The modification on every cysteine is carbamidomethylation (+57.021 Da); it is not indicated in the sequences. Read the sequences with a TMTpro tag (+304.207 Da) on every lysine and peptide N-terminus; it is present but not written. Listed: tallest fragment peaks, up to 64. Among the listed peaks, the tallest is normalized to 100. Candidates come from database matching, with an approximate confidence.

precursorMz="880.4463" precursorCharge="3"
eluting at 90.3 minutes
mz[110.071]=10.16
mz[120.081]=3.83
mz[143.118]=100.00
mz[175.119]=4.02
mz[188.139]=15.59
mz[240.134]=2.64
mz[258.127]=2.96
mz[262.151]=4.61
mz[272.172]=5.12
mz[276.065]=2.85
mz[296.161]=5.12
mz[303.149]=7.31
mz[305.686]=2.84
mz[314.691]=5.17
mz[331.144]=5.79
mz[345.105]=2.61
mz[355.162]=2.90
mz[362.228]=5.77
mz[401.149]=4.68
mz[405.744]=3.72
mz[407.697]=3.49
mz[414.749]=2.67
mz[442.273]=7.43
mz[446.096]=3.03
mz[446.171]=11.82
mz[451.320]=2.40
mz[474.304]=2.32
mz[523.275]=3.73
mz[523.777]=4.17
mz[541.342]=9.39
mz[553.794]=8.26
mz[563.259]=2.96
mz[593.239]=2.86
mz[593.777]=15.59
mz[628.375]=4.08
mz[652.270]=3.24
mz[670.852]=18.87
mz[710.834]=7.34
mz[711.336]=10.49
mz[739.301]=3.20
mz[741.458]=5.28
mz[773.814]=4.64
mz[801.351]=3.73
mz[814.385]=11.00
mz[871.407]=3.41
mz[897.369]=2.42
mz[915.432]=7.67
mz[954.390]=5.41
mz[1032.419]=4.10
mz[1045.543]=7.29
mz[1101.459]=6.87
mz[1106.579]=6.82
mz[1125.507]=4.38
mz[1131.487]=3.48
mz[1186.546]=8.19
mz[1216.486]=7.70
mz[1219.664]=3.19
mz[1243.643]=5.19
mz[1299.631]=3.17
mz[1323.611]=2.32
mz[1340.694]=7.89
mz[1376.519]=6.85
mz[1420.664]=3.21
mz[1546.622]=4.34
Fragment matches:
- 175.119: y1
- 272.172: y2
- 1045.543: y9
- 523.275: y9^2+
- 1243.643: y11
- 1340.694: y12
- 670.852: y12^2+
- 442.273: b1
- 541.342: b2
- 628.375: b3
- 314.691: b3^2+
- 741.458: b4
- 414.749: b5^2+
- 1186.546: b7
- 593.777: b7^2+
- 1299.631: b8
- 305.686: b3-H2O^2+
- 362.228: b4-H2O^2+
- 405.744: b5-H2O^2+
- 296.161: int. PPT
- 446.096: int. SY(+79.97)D
- 110.071: Imm-H
- 523.777: y9^2+ isotope
Best candidate: HVSISY(+79.97)DIPPTPGNTYQIPR, 95%
Molecular formula: C110[13C]7H181N28[15N]2O37P | Intensity explained: 33% | Backbone bonds with an ion: 11 of 19 | Protein: GRB2-associated-binding protein 1 (GAB1, Q13480) | Residues: 302-321 | Measured neutral mass: 2638.317 Da | Stretches of unproven order: Y6-D7, P10-T11, P12-I18

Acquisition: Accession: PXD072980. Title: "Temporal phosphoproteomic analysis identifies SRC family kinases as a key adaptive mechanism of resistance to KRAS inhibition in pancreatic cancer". The sample is from Homo sapiens. Sample conditions: material: pancreatic cancer cells. Enzymatic digestion was performed using trypsin. Instrument and fragmentation method: Orbitrap Exploris 480, HCD.